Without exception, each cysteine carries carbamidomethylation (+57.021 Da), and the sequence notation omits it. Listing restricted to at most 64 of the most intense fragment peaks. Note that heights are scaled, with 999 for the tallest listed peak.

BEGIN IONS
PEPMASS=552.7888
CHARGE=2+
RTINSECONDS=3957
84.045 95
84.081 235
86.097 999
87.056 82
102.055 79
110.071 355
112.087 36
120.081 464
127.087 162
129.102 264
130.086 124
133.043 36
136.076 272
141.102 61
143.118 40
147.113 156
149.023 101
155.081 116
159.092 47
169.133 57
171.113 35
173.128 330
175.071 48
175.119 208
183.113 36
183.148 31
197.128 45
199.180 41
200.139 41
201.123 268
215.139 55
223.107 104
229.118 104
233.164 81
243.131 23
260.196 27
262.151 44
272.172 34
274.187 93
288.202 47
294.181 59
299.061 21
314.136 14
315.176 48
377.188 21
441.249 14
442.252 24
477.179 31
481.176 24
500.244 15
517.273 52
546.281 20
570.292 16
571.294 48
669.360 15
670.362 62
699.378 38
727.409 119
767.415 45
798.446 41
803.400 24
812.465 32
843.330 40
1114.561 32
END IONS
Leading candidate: VELNM(+15.99)IDVR [0.90]
Modifications: oxidation on M5 | Chemical formula: C46H81N13O16S | Calculated mass: 1103.5645 Da | Precursor mass error: -1.3 ppm | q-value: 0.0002 | Organism: Schistosoma mansoni | Observed mass: 1103.563 Da | Residues whose order the peaks leave open: V1-E2, L3-D7
Fragment assignments: 86.097 immonium L/I; 201.123 a2; 175.119 y1; 229.118 b2; 84.045 immonium E-H2O; 274.187 y2; 87.056 immonium N; 102.055 immonium E; 699.378 y6-CH4SO; 112.087 immonium R-NH3; 812.465 y7-CH4SO

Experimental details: The sample was obtained from Schistosoma mansoni. Sample conditions: material: male head; time: adult, 45 days after mouse infection; sex: male. Digest: trypsin.